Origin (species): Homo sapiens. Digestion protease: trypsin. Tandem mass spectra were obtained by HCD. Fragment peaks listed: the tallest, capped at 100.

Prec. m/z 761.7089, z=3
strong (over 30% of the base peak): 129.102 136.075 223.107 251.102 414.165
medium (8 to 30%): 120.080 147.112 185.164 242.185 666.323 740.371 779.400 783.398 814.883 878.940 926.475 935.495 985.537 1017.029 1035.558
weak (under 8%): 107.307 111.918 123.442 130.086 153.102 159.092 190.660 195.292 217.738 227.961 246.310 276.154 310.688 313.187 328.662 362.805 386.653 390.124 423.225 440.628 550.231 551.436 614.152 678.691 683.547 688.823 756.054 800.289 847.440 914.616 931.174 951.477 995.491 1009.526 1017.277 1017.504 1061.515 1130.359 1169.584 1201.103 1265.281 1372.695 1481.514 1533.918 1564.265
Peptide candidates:
1. SYYLKPSKM[Oxidation]NEFLENFEK (firm)
Modified residues: oxidation on M9; Theoretical neutral mass: 2282.0929 Da; Precursor mass error: +5.2 ppm; Intensity explained: 54%; Bond coverage: 9 of 17; Source protein: Protein NipSnap homolog 3A (NIPSNAP3A, Q9UFN0); Protein positions: 41-58; Residues whose order the peaks leave open: S1-Y2, P6-E11, L13-N15
What each peak is: imm(F) at 120.080, y1-H2O at 129.102, y1-NH3 at 130.086, imm(Y) at 136.075, y1 at 147.112, a2 at 223.107, LK internal at 242.185, b2 at 251.102, y2 at 276.154, KPS internal at 313.187, b3 at 414.165, y3 at 423.225, precursor-CH4SO+++ at 740.371, y6 at 779.400, y13++ at 814.883, y14++ at 878.940, y7 at 926.475, b16-H2O++ at 995.491